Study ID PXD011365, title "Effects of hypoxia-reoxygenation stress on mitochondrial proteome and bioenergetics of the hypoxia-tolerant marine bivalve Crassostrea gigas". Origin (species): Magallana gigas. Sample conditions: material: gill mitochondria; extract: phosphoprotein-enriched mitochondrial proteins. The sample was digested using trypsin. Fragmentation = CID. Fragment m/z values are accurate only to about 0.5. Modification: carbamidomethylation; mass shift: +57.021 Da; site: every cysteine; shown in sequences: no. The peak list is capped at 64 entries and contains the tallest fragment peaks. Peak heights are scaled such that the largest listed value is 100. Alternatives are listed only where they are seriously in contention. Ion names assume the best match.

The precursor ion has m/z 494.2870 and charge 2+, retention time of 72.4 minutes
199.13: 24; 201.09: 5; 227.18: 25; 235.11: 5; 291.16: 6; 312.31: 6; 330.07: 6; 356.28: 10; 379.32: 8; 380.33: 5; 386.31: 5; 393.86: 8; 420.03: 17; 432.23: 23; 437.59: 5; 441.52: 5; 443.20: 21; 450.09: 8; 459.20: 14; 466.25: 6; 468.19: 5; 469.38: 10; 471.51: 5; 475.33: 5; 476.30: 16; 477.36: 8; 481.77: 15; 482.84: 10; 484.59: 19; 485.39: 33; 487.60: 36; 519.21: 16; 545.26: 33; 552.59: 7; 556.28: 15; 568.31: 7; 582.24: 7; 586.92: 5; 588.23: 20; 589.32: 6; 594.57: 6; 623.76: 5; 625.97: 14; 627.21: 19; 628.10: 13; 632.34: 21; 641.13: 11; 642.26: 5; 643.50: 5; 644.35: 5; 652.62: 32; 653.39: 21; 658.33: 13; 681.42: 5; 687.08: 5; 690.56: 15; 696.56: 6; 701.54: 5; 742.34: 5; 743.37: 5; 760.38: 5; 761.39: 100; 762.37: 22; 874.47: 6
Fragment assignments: 199.13 [a2], 227.18 [b2], 291.16 [y3], 356.28 [b3], 469.38 [b4], 485.39 [precursor-18^2], 519.21 [y5], 568.31 [b5], 632.34 [y6], 743.37 [y7-18], 761.39 [y7], 762.37 [y7 isotope], 874.47 [y8]
Possible sequences:
1. ILELVESGK 90%
Calculated mass: 986.5648 Da | Error: -5.4 ppm | Intensity explained: 34%